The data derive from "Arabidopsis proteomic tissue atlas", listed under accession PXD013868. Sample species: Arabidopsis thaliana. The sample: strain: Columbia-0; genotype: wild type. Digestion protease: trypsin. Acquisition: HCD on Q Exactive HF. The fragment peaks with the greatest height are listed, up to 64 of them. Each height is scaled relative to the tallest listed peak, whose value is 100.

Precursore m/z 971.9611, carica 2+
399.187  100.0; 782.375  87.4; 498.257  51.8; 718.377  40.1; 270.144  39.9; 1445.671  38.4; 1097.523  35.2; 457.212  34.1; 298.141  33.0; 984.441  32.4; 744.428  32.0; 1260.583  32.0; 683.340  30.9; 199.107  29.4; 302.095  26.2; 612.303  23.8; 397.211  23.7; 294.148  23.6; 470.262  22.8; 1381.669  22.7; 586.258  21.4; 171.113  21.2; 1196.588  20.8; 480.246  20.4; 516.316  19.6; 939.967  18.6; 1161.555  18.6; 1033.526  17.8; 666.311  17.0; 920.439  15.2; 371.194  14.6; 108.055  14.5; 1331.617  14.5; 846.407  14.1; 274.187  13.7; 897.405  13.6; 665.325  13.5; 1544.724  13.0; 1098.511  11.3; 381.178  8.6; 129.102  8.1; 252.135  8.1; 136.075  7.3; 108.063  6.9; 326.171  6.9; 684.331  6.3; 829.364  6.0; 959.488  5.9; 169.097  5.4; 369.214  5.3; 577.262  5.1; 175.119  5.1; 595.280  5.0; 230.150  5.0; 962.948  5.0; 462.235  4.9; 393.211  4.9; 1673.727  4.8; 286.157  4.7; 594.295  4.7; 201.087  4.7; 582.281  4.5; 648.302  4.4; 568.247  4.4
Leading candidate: TPAEVNAYLSDPVEYM(ox)K
Confidence in the match: 99%
Mods: oxidation on M16
Calculated mass: 1941.9030 Da
Precursor mass error: +2.4 ppm
Explained intensity: 86%
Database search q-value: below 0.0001
Observed mass: 1941.908 Da
Residues whose order the peaks leave open: T1-P2, P12-V13, M16-K17
Fragment annotation: {"129.10": "y1-18", "136.08": "imm(Y)", "169.10": "internal PA", "171.11": "a2", "199.11": "b2", "201.09": "internal AE", "230.15": "y2-64", "252.14": "b3-18", "270.14": "b3", "294.15": "y2", "298.14": "internal PAE", "326.17": "internal PVE", "371.19": "a4", "381.18": "b4-18", "393.21": "y3-64", "397.21": "internal PAEV", "399.19": "b4", "457.21": "y3", "462.24": "internal NAYL", "470.26": "a5", "480.25": "b5-18", "498.26": "b5", "568.25": "y4-18", "586.26": "y4", "594.30": "b6-18", "595.28": "b6-17", "612.30": "b6", "665.33": "b7-18", "666.31": "y11^2", "683.34": "b7", "718.38": "y6-64", "782.38": "y6", "829.36": "b8-17", "846.41": "b8", "897.41": "y7", "920.44": "y8-64", "939.97": "precursor-64^2", "959.49": "b9", "962.95": "precursor-18^2", "984.44": "y8", "1033.53": "y9-64", "1097.52": "y9", "1161.56": "b11", "1196.59": "y10-64", "1260.58": "y10", "1331.62": "y11", "1381.67": "y12-64", "1445.67": "y12", "1544.72": "y13"}